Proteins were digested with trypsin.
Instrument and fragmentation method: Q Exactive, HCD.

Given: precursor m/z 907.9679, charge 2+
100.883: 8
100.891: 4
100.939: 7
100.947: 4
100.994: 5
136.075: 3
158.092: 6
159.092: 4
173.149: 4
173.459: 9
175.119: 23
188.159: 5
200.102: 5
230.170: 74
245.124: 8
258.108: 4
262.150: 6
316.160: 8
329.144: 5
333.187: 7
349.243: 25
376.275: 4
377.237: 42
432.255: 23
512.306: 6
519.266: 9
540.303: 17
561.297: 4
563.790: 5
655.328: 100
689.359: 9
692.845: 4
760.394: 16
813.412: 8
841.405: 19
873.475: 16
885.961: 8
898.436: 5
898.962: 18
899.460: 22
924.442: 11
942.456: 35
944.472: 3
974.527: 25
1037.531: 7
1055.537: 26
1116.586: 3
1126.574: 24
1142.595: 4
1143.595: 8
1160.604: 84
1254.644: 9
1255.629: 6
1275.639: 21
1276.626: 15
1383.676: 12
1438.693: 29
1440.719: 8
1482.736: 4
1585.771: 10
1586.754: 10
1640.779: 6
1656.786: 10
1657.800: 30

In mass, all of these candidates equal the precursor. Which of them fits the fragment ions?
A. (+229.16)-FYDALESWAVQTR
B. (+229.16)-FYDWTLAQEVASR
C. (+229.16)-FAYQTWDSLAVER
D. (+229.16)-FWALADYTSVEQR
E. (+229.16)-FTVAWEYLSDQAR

B. b and y ions matched in the spectrum: 8 for A, 22 for B, 3 for C, 3 for D and 5 for E.

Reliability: almost certain
Annotation: 136.08 immonium Y | 158.09 y1-NH3 | 159.09 immonium W | 175.12 y1 | 200.10 internal-AQ | 230.17 intact tag | 245.12 y2-NH3 | 258.11 internal-QE | 262.15 y2 | 316.16 y3-NH3 | 329.14 internal-AQE | 333.19 y3 | 349.24 a1 | 377.24 b1 | 432.26 y4 | 512.31 a2 | 540.30 b2 | 561.30 y5 | 655.33 b3 | 689.36 y6 | 760.39 y7 | 813.41 a4 | 841.41 b4 | 873.48 y8 | 898.96 precursor-H2O²⁺ | 899.46 precursor-NH3²⁺ | 924.44 b5-H2O | 942.46 b5 | 974.53 y9 | 1037.53 b6-H2O | 1055.54 b6 | 1126.57 b7 | 1142.60 y10-H2O | 1160.60 y10 | 1254.64 b8 | 1275.64 y11 | 1383.68 b9 | 1438.69 y12 | 1482.74 b10